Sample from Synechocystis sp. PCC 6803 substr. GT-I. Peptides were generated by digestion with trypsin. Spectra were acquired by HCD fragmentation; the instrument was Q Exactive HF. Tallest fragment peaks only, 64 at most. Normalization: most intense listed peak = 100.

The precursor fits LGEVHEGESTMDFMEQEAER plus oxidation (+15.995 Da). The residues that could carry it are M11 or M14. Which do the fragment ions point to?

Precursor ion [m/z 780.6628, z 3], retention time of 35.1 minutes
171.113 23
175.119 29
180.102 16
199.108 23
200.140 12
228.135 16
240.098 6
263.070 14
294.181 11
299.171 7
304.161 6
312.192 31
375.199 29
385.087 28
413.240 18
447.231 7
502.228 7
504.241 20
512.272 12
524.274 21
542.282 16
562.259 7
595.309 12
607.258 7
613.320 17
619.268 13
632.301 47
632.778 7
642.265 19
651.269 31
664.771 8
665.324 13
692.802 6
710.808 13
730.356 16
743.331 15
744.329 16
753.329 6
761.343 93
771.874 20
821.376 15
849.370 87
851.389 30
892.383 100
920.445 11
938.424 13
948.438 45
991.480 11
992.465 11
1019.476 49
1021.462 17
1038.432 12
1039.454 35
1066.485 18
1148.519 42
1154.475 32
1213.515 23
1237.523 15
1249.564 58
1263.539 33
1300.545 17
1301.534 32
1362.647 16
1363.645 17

M11 bears the modification, and the peptide is LGEVHEGESTM(+15.99)DFMEQEAER. The ion evidence from y7 at 892.383 and y9 at 1154.475 matches a modified M11 and not a modification on M14.

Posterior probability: 99%
Fragment ions: 171.113 b2 | 175.119 y1 | 263.070 M(+15.99)D internal | 304.161 y2 | 375.199 y3 | 504.241 y4 | 632.301 y5 | 642.265 b12-H2O++ | 651.269 b12++ | 665.324 b6 | 743.331 y6-H2O | 761.343 y6 | 851.389 b8 | 892.383 y7 | 938.424 b9 | 1021.462 b10-H2O | 1154.475 y9 | 1237.523 y10-CH4SO | 1301.534 b12